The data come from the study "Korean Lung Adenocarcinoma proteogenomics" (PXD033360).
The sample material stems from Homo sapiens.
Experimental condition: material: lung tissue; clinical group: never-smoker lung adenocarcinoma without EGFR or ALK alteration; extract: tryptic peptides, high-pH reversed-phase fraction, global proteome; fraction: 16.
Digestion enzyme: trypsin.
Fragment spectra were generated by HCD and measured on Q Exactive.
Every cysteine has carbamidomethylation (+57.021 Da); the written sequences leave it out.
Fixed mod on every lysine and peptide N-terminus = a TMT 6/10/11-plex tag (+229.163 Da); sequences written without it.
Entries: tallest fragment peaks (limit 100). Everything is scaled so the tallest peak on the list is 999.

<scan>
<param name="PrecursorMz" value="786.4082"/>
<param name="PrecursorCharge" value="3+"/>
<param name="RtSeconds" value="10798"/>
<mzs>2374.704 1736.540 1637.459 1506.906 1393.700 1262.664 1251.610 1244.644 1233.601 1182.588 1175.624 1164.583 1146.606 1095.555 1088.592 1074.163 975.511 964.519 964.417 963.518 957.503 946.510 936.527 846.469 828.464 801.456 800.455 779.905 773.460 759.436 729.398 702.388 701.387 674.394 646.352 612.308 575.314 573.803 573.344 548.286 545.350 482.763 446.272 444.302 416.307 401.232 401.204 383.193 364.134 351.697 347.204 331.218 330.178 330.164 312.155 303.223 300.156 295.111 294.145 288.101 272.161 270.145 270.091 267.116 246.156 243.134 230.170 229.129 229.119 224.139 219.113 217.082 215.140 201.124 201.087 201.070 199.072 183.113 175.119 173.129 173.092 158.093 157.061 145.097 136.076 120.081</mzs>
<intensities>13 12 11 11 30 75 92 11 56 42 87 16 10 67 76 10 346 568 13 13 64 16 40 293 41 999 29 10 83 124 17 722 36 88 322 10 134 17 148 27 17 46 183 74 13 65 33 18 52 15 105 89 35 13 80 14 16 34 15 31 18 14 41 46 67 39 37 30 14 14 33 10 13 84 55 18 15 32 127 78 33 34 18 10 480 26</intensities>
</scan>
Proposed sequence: TIEEVYMSSIESLAEVTAR - high, 99%
Mods: only the fixed ones | Precursor error: -0.3 ppm | Bond coverage: 18 of 18 | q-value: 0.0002 | Source protein: Protein NOXP20 (FAM114A1, Q8IWE2) | Species: Homo sapiens | Order taken from the database: none
Explained peaks: y1 at 175.119; y2 at 246.156; y3 at 347.204; y4 at 446.272; y5 at 575.314; y6 at 646.352; y7 at 759.436; y8 at 846.469; y9 at 975.511; y10 at 1088.592; y11 at 1175.624; y12 at 1262.664; y13 at 1393.700; b1 at 331.218; b2 at 444.302; b3 at 573.344; b4 at 702.388; b5 at 801.456; b6 at 964.519; b7 at 1095.555; b8 at 1182.588; y1-NH3 at 158.093; y2-NH3 at 229.129; y3-NH3 at 330.178; y8-H2O at 828.464; y9-H2O at 957.503; y12-H2O at 1244.644; b6-H2O at 946.510; b8-H2O at 1164.583; b9-H2O at 1251.610; a1 at 303.223; a2 at 416.307; a3 at 545.350; a4 at 674.394; a5 at 773.460; a6 at 936.527; int. TA-CO at 145.097; int. TA at 173.092; int. SI-CO at 173.129; int. SI-H2O at 183.113; int. ES-H2O at 199.072; int. AE at 201.087; int. SI at 201.124; int. IE-CO at 215.140; int. ES at 217.082; int. EV at 229.119; int. IE at 243.134; int. YM-CO at 267.116; int. SLA at 272.161; int. YM at 295.111; int. AEV at 300.156; int. SIE-H2O at 312.155; int. SIE at 330.164; int. ESLA at 401.204; imm. Y at 136.076; tag ion at 230.170